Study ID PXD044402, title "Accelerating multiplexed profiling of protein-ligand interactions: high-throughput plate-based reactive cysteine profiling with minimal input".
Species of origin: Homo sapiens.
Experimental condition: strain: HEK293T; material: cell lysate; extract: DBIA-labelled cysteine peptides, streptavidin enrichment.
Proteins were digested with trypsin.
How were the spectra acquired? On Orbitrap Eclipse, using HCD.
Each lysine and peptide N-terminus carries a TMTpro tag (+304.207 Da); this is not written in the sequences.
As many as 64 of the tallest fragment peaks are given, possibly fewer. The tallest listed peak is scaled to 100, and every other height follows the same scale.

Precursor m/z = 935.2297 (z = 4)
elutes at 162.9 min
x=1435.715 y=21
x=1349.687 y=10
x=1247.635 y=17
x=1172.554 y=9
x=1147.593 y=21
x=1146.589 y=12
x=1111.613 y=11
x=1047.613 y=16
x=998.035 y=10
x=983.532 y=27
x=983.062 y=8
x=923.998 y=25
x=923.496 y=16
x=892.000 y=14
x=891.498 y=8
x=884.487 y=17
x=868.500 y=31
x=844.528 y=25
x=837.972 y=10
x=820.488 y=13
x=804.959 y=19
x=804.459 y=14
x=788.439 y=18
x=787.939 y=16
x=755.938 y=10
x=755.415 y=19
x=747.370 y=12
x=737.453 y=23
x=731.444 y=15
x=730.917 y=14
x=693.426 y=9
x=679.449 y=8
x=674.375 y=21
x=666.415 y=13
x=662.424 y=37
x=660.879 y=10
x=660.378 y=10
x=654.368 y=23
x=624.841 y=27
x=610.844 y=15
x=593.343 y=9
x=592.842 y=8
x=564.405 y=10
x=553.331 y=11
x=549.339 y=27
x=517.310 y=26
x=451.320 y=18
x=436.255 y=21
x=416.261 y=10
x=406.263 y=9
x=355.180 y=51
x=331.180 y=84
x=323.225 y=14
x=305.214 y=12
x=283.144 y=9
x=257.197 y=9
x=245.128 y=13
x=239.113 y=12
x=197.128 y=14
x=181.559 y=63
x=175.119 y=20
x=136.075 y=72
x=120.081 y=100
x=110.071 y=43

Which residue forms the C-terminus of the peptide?
Residue: arginine (R).

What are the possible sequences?
TFLAM[+15.9949]LNHVLNVDGFYFSTTYDLTHTLQR
Match confidence: very strong, 99%

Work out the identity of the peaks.
F immonium 120.081
Y immonium 136.075
H immonium 110.071
y7 868.500
b8++ 624.841
y8 983.532
y4 517.310
b14++ isotope 923.998
b4 737.453
y5 654.368
y12 1435.715
b9++ 674.375
y1 175.119
y6 755.415
b11++ isotope 788.439
y10 1247.635
b5 884.487
b11++ 787.939
b14++ 923.496
b7-CH4SO 1047.613
b10++ 730.917
b3 666.415
b5-CH4SO 820.488
whole tag 305.214
int. TH 239.113
y9 1146.589
b7 1111.613
b2 553.331
y3 416.261
b1 406.263

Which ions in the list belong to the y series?
y1, y3, y4, y5, y6, y7, y8, y9, y10 and y12.

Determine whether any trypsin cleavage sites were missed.
It has none.

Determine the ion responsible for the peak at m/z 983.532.
The peak at m/z 983.532 is y8: the last 8 residues (DLTHTLQR), charge 1+.

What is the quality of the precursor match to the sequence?
With a calculated m/z of 935.2294, the error comes to +0.3 ppm.